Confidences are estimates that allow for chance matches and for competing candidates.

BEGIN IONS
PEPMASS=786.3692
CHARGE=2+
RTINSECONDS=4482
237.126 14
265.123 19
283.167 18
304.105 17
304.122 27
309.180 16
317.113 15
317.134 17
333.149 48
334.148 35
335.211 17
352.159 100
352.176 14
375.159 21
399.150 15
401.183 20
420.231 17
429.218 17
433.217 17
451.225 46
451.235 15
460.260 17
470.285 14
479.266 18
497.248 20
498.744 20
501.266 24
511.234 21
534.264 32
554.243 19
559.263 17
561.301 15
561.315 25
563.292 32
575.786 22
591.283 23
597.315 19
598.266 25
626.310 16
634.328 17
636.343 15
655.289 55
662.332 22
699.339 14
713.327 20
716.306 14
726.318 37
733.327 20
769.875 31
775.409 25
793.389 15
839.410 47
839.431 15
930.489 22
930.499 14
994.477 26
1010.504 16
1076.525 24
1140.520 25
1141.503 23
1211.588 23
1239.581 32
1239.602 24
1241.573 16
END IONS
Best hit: DVHVM(ox)GALPGM(ox)VWQ
Probability correct: 95%
Lower-ranked matches: DVHVM(ox)GALP(ox)GMVWQ 5%
Elemental formula: C69H106N18O20S2 | Theoretical neutral mass: 1570.7272 Da | Precursor error: -2.1 ppm | Cleavages seen: 10 of 13 | Observed mass: 1570.724 Da | Order taken from the database: D1-H3, P9-G10
Peak labels for the first candidate: 733.327 = y6 | 352.159 = b3 +DVH | 451.235 = b4 +V | 598.266 = b5 +M(ox) | 655.289 = b6 +G | 726.318 = b7 +A | 839.410 = b8 +L | 497.248 = b10++ +PG | 1140.520 = b11 +M(ox) | 1239.581 = b12 +V | 713.327 = b13++ +W | 716.306 = y6-NH3 | 334.148 = b3-H2O | 433.217 = b4-H2O | 534.264 = b5-CH4SO | 775.409 = b8-CH4SO | 1076.525 = b11-CH4SO | 1211.588 = a12 | 401.183 = int. PGM(ox)V

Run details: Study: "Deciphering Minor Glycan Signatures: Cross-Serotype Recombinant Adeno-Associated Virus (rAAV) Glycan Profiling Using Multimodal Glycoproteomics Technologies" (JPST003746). Sample conditions: organism: adeno-associated virus (recombinant vector); material: purified recombinant AAV vector preparation. Cleavage enzyme: Asp-N. MS instrument: timsTOF fleX MALDI-2.